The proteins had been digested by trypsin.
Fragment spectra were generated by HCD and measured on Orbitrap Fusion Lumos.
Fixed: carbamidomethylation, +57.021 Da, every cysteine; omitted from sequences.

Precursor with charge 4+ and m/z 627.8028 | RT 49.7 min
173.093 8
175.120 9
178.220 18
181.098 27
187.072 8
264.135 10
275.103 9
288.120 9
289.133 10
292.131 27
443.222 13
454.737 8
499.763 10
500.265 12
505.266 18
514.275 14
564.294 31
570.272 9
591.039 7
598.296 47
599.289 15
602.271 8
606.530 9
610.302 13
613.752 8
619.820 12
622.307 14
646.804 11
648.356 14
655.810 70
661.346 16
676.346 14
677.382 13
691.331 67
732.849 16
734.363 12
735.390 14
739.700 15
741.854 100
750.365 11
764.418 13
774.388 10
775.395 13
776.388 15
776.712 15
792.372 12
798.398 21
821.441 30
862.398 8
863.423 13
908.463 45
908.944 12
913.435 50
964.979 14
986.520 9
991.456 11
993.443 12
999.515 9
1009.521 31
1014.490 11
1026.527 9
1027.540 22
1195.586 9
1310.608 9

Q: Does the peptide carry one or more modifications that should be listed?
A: No, none.

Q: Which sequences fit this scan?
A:
1. YQCKLGYITADGETSGSITCRK (secure)

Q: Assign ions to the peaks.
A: TA internal at 173.093 | AD internal at 187.072 | a2 at 264.135 | b2-NH3 at 275.103 | TAD internal at 288.120 | CK internal at 289.133 | b2 at 292.131 | y8++ at 454.737 | y9++ at 505.266 | y4 at 564.294 | y11++ at 598.296 | y12-H2O++ at 646.804 | y12++ at 655.810 | y5 at 677.382 | y13++ at 691.331 | y14-H2O++ at 732.849 | y20+++ at 739.700 | y14++ at 741.854 | b6 at 750.365 | y6 at 764.418 | b14-NH3++ at 792.372 | y15++ at 798.398 | y7 at 821.441 | y8 at 908.463 | b7 at 913.435 | y18++ at 964.979 | y9 at 1009.521 | b19-H2O++ at 1014.490 | b8 at 1026.527 | y11 at 1195.586 | y12 at 1310.608